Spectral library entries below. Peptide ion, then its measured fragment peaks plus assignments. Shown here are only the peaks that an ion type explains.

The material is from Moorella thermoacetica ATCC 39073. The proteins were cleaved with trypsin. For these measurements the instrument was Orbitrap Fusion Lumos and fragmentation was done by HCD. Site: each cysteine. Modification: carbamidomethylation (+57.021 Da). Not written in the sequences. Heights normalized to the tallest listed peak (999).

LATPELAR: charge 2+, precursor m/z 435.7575
155.082 35 AT-H2O internal
157.134 285 a_2
158.093 33 y_1-NH3
171.113 28 TP-CO internal
173.092 74 AT internal
175.119 264 y_1
181.098 45 TP-H2O internal
185.129 364 b_2
199.108 52 TP internal
209.092 22 PE-H2O internal
227.103 65 PE internal
246.156 58 y_2
268.165 21 b_3-H2O
286.177 58 b_3
293.172 478 y_5²⁺
310.139 21 TPE-H2O internal
328.151 23 TPE internal
334.690 112 y_6-H2O²⁺
340.188 35 PEL internal
342.214 34 y_3-NH3
343.696 77 y_6²⁺
359.241 208 y_3
370.209 127 y_7-H2O²⁺
470.275 29 y_4-H2O
488.283 279 y_4
568.309 43 y_5-NH3
585.336 999 y_5
686.384 357 y_6
739.409 80 y_7-H2O
757.421 248 y_7
P(correct): 0.99

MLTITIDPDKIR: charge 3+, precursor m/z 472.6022
158.092 137 y_1-NH3
175.119 960 y_1
187.144 919 LT-CO internal
197.129 87 LT-H2O internal
200.139 186 y_3-NH3²⁺
215.139 329 LT internal
217.137 927 a_2
242.187 39 KI internal
245.132 182 b_2
271.178 126 y_2-NH3
288.204 43 y_2
298.175 76 TIT-H2O internal
314.693 266 y_5²⁺
316.189 91 TIT internal
328.170 53 b_3-H2O
330.168 80 TID internal
346.181 47 b_3
372.203 70 y_6²⁺
416.299 211 y_3
428.750 52 y_7²⁺
479.272 247 y_8²⁺
531.328 105 y_4
535.816 80 y_9²⁺
586.340 122 y_10²⁺
611.350 48 y_5-NH3
628.379 999 y_5
642.880 43 y_11²⁺
743.406 380 y_6
856.494 201 y_7
957.539 478 y_8
P(correct): 0.99

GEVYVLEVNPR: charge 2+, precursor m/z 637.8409
136.076 110 imm Y
159.077 87 a_2
175.119 155 y_1
187.072 240 b_2
272.169 117 y_2
286.140 303 b_3
386.215 100 y_3
449.205 105 b_4
485.283 229 y_4
614.328 395 y_5
727.412 999 y_6
826.479 622 y_7
989.542 558 y_8
P(correct): 0.99

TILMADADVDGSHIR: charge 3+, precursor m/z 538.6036
175.119 239 y_1
187.144 999 a_2
197.128 155 b_2-H2O
215.139 307 b_2
288.203 141 y_2
318.111 92 MAD internal
485.246 75 y_9²⁺
569.317 292 y_5
578.272 163 y_11²⁺
643.798 98 y_12²⁺
684.343 416 y_6
783.408 221 y_7
898.438 256 y_8
969.476 160 y_9
1084.500 227 y_10
1155.537 289 y_11
P(correct): 0.99